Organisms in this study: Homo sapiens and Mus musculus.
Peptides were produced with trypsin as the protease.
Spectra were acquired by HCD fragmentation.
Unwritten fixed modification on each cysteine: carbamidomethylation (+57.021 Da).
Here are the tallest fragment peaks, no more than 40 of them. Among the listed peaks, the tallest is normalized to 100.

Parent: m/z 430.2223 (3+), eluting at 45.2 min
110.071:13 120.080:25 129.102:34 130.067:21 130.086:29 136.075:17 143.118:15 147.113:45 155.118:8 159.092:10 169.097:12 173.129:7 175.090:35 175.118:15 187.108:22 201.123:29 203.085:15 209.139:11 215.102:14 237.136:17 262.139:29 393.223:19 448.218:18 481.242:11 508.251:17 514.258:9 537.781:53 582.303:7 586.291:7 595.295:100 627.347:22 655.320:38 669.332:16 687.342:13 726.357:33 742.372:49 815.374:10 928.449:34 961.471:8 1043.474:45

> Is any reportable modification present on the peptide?
The answer is no.

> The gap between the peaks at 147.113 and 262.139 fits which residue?
Between the peaks lies a gap of 115.026, matching aspartate (D), for which the residue mass is 115.027.

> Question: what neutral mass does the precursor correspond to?
The m/z less the proton mass (1.00728), all multiplied by 3, is 1287.645 Da.

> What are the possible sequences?
VDLERLDWDK, probability 0.99

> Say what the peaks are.
147.113 [y1]; 262.139 [y2]; 448.218 [y3]; 961.471 [y7]; 481.242 [y7^2+]; 537.781 [y8^2+]; 595.295 [y9^2+]; 215.102 [b2]; 514.258 [b8^2+]; 129.102 [y1-H2O]; 130.086 [y1-NH3]; 586.291 [y9-H2O^2+]; 187.108 [a2]; 159.092 [W immonium]

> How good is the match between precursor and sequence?
Computed m/z 430.2226, giving -0.7 ppm error.

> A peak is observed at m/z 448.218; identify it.
At m/z 448.218: y3, corresponding to the last 3 residues (WDK), charge 1+.